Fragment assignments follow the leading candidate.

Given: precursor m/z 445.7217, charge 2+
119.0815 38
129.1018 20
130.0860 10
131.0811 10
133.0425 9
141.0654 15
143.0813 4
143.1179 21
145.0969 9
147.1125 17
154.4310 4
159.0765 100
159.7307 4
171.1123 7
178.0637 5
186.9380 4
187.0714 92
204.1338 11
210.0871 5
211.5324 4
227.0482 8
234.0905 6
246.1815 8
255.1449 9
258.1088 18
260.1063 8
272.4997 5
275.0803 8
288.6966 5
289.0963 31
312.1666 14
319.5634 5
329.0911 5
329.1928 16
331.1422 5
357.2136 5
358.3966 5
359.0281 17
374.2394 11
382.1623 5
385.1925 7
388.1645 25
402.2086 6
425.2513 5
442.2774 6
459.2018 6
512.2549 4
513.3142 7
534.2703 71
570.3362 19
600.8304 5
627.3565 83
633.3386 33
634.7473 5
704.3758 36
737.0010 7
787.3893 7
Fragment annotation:
y1+	147.1125
y2+	246.1815
y3+	374.2394
y4+	534.2703
y5+	633.3386
y6+	704.3758
b2+	187.0714
b3+	258.1088
y1-H2O+	129.1018
y1-NH3+	130.0860
y3-NH3+	357.2136
a2+	159.0765
int. AA	143.0813
int. AV-CO	143.1179
int. AV	171.1123
int. VC(+57.02)	260.1063
int. C(+57.02)Q	289.0963
int. AVC(+57.02)	331.1422
int. VC(+57.02)Q	388.1645
int. AVC(+57.02)Q	459.2018
Imm-C(cam)	133.0425
Best match: DAAVC(+57.02)QVK (prob. 99%)
Molecular formula: C36H63N11O13S
Theoretical neutral mass: 889.4328 Da
Explained intensity: 59%
Backbone bonds with an ion: 6 of 7
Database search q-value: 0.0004
Neutral mass: 889.429 Da
Order not shown by the fragments: D1-A2
Apparently also in the isolation window: TC(+57.02)GGAIGPR (2+), giving y3+ 329.1928, y4+ 442.2774, y5+ 513.3142, y6+ 570.3362, y7+ 627.3565, y8+ 787.3893

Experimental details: The proteins underwent trypsin digestion. Instrument used: Q Exactive.